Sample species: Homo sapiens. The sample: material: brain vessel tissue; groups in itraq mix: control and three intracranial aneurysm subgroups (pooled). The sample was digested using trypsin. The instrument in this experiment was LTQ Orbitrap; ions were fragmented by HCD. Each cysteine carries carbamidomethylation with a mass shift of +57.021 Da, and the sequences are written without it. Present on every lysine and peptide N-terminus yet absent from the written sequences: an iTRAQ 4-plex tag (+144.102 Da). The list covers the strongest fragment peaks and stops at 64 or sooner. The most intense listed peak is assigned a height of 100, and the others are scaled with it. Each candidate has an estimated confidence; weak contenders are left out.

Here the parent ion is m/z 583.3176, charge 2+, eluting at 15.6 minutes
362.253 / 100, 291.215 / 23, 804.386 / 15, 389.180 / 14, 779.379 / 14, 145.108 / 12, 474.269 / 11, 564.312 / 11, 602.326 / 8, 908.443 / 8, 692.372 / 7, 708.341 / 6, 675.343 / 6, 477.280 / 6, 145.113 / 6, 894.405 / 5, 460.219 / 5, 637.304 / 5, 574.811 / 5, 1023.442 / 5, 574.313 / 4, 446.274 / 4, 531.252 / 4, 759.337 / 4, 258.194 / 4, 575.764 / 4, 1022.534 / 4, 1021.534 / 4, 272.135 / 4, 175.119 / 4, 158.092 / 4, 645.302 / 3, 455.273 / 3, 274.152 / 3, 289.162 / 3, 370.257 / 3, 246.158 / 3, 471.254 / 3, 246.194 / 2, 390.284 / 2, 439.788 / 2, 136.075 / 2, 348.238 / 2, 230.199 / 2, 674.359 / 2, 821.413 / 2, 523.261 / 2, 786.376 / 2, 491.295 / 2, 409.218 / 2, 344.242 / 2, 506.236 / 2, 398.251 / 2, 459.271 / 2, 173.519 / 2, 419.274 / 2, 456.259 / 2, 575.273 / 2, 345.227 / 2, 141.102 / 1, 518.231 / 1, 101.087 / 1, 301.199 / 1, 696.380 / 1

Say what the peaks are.
intact tag 145.108; a(1) 230.199; b(1) 258.194; y(1) 291.215; y(2)-H2O 344.242; b(2) 345.227; y(2) 362.253; a(3) 446.274; b(3)-H2O 456.259; y(3)-H2O 459.271; b(3) 474.269; y(3) 477.280; y(4) 564.312; p-H2O^2 574.313; p-NH3^2 574.811; b(4) 602.326; y(5)-H2O 674.359; y(5)-NH3 675.343; y(5) 692.372; b(6)-H2O 786.376; b(6) 804.386; y(6) 821.413; y(7) 908.443

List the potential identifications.
* ISEQSDAK - confident, 99%

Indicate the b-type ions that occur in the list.
b1, b2, b3, b4 and b6.

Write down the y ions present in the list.
y1, y2, y3, y4, y5, y6 and y7.

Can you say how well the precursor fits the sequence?
The theoretical value, m/z 583.3188, yields a relative error of -2.0 ppm.

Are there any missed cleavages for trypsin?
There are none.